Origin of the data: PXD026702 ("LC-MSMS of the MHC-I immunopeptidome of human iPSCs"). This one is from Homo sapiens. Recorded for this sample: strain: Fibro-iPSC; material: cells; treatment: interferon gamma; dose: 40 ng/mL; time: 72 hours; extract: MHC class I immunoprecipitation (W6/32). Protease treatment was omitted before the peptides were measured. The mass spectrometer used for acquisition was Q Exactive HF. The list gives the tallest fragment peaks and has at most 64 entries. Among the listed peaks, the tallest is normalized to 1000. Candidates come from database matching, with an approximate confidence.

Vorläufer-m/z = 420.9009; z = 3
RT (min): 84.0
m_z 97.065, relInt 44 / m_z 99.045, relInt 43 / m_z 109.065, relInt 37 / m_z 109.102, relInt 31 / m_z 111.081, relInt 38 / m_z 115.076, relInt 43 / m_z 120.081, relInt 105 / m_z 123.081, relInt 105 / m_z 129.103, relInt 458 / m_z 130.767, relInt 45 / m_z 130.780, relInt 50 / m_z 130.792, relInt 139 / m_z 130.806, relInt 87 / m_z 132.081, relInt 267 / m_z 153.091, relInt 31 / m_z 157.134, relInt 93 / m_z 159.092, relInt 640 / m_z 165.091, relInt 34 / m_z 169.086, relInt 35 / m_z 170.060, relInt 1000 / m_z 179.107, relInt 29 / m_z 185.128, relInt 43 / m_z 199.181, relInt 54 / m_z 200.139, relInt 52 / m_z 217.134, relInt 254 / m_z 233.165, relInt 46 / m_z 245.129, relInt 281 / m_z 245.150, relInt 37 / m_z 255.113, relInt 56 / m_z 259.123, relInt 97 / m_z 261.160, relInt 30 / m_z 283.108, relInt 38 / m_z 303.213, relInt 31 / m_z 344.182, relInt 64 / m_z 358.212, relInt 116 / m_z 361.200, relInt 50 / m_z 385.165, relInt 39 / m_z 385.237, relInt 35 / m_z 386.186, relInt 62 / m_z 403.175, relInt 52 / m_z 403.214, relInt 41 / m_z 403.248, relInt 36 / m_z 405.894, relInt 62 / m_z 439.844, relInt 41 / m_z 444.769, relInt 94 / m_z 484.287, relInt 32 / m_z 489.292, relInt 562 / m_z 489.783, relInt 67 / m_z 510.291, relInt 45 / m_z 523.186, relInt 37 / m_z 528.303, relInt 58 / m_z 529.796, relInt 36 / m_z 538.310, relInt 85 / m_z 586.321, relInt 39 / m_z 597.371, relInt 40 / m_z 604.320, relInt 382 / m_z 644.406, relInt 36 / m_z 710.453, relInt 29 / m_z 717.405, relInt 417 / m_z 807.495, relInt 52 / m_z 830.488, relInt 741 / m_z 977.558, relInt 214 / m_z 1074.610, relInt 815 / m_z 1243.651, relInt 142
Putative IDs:
  WPFLIDKRW [0.99]
PTMs: none
Formula: C64H89N15O12
Theoretical neutral mass: 1259.6815 Da
Mass error: -0.5 ppm
Share of listed intensity explained: 54%
Cleavages seen: 7 of 8
Stretches of unproven order: R8-W9
Interpreted peaks:
mz,ion
120.081,immonium F
159.092,immonium W
217.134,PF-28 internal
233.165,FL-28 internal
245.129,PF internal
245.150,y3(2+)
261.160,FL internal
358.212,PFL internal
361.200,y2
403.214,a3
489.292,y3
586.321,PFLID internal
604.320,y4
717.405,y5
830.488,y6
977.558,y7
1074.610,y8